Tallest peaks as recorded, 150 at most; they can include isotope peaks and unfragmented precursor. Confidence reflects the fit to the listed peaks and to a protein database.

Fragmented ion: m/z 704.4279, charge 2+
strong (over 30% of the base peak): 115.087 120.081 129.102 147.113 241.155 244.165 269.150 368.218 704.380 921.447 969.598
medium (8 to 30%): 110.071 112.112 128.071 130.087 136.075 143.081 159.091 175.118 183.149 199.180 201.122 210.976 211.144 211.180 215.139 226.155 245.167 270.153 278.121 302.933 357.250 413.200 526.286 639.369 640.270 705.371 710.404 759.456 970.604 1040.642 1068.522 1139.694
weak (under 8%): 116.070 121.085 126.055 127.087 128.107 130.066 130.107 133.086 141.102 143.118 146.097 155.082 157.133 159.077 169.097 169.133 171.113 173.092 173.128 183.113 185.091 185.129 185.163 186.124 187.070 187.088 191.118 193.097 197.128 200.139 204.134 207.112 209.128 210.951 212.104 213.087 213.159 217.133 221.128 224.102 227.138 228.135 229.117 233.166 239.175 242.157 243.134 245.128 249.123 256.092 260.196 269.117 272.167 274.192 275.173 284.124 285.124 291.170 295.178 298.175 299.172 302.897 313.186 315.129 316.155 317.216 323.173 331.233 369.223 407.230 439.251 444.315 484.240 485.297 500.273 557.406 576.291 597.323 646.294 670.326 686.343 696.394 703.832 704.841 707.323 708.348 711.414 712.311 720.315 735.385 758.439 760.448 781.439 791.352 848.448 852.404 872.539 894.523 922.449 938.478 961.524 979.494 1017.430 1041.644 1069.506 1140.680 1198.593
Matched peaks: a1 (112.112), y1-H2O (129.102), y1-NH3 (130.087), y1-H2O iso1 (130.107), y1 (147.113), a2 (241.155), a2 iso1 (242.157), y2 (260.196), b2 (269.150), b2 iso1 (270.153), int PIS (298.175), y3 (331.233), b3 (368.218), b3 iso1 (369.223), int PISD (413.200), b4 (439.251), y4 (444.315), y9 2+ (485.297), int PISDI (526.286), y5 (557.406), int PISDII (639.369), y7 (759.456), y8 (872.539), y9 (969.598), y9 iso1 (970.604), y10 (1040.642), y10 iso1 (1041.644), y11 (1139.694)
Possible identities: {"[Delta:H(2)C(2)]-LEVAPISDIIAIK": "85%", "none of these": "15%"}
Calculated mass: 1406.8385 Da
Mass error: +2.0 ppm
Explained intensity: 34%
Bonds covered: 10 of 12
Order not fixed by the main ion series: L1-E2, S7-D8

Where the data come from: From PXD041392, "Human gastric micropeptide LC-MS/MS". This sample is of Homo sapiens origin. Experimental condition: extract: 3-10 kDa ultrafiltration fraction. Protease for the digest: trypsin. Mass spectrometer: Orbitrap Fusion Lumos. Fragmentation method: HCD.